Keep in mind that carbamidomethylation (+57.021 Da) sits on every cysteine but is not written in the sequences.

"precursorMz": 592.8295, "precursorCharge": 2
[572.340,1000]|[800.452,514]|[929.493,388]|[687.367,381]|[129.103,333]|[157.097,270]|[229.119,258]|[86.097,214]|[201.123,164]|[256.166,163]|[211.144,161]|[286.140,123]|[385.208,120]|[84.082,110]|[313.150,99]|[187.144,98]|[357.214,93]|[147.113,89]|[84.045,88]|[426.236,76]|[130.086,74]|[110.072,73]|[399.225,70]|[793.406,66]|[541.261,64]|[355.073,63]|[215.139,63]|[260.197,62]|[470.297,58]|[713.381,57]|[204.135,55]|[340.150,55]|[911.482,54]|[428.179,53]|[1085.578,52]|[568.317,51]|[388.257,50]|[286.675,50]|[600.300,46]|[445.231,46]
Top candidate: VGVELDPSGAIK, probability 0.99
Modifications: none | Formula: C52H89N13O18 | Precursor error: -0.3 ppm | Precursor neutral mass: 1183.644 Da
Fragment annotation: imm. E-H2O 84.045, imm. K-NH3 84.082, imm. L/I 86.097, a2 129.103, y1-NH3 130.086, y1 147.113, b2 157.097, internal VE-CO 201.123, internal VE 229.119, b3 256.166, y2 260.197, internal GVE 286.140, y6++ 286.675, internal PSGA 313.150, a4 357.214, b4 385.208, y4 388.257, internal GVEL 399.225, internal PSGAI 426.236, y6 572.340, y7 687.367, y8 800.452, y9-H2O 911.482, y9 929.493, y11 1085.578

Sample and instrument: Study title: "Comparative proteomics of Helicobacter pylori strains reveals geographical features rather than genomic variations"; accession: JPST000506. For digestion, trypsin was used.